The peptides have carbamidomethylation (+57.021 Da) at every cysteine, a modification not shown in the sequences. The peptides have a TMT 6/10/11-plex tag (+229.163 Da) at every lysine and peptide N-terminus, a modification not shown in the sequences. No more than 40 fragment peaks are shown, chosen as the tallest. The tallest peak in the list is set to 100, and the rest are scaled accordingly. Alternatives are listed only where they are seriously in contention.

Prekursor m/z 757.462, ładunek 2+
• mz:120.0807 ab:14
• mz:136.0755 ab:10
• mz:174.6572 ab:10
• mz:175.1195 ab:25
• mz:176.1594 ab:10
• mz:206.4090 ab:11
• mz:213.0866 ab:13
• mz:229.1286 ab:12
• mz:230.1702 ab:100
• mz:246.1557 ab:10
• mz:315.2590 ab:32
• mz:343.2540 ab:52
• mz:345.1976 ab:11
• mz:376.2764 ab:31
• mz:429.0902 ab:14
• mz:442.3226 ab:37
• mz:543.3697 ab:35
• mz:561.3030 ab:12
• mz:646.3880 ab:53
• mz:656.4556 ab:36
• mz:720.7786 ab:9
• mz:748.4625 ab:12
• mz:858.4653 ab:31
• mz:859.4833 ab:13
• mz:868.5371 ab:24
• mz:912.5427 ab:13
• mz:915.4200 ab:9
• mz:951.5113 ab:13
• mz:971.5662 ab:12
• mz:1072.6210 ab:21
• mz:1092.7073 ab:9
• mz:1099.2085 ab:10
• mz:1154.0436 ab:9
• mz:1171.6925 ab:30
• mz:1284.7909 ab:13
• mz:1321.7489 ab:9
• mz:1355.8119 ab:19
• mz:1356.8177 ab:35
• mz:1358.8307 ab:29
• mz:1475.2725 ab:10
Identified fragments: 175.1195: y1 +R, 246.1557: y2 +A, 646.3880: y6, 858.4653: y8 +PD, 343.2540: b1 +L, 442.3226: b2 +V, 543.3697: b3 +T, 656.4556: b4 +L, 868.5371: b6 +PD, 229.1286: y2-NH3, 315.2590: a1, 748.4625: precursor-H2O^2+, 213.0866: internal PD, 230.1702: whole tag
Top hit: LVTLPDITSVAR
Estimated confidence: high, 99%
Mods: only the fixed ones
Molecular formula: C65[13C]4H121N16[15N]O20
Calculated mass: 1512.9078 Da
Protein match: Serine dehydratase-like (Sdsl, A0A6N3IN21)
Observed mass: 1512.909 Da
Order taken from the database: P5-D6, I7-V10

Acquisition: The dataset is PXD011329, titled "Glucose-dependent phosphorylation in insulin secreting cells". The sample was sourced from Rattus norvegicus. Recorded for this sample: strain: INS-1E; material: cell lysate; medium: Krebs-Ringer bicarbonate HEPES buffer; multiplexed conditions: high glucose 16.7 mM and low glucose 2.5 mM at 5, 30 and 60 min. Digestion: trypsin. Instrument = LTQ Orbitrap Elite.